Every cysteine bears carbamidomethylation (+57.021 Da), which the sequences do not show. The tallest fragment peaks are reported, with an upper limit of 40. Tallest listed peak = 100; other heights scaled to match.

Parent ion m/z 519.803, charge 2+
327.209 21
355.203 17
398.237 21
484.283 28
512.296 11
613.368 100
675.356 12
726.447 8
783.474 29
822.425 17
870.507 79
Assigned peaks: 613.368: y(5)+, 726.447: y(6)+ +L, 783.474: y(7)+ +G, 870.507: y(8)+ +S, 484.283: y(9)++ +P
Leading candidate: APSGLPIDLR - firm
Modifications: none | Share of listed intensity explained: 71% | Neutral mass: 1037.591 Da

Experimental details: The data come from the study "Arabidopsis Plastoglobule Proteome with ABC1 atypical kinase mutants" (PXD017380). The sample comes from Arabidopsis thaliana. Proteins were cut into peptides with trypsin. For these measurements the instrument was Q Exactive.